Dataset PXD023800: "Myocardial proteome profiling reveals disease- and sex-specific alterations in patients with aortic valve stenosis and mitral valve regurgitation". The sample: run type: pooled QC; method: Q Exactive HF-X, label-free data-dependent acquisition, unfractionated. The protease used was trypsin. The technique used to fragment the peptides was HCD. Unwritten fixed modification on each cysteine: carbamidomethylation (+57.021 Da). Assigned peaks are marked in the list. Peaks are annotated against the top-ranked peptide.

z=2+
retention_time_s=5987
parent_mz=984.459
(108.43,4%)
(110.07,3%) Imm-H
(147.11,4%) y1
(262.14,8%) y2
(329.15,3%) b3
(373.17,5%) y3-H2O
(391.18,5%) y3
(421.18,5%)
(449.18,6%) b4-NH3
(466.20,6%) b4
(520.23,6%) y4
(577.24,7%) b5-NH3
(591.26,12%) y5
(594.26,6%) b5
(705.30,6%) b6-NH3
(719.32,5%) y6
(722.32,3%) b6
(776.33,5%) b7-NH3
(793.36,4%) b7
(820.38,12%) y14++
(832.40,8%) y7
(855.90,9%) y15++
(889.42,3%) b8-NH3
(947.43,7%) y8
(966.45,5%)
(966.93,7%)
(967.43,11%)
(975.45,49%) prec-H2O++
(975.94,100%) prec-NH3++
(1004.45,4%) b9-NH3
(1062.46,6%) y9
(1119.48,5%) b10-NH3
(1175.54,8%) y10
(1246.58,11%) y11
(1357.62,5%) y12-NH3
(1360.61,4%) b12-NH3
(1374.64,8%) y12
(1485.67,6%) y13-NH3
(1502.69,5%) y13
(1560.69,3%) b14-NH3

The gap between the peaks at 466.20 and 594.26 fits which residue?
The residue matching the gap of 128.06 is glutamine (Q), residue mass 128.06.

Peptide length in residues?
Residues: 17.

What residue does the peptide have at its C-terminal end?
Lysine, symbol K.

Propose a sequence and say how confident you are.
QEAHQQALDDLQAEEDK (highly likely, 90%)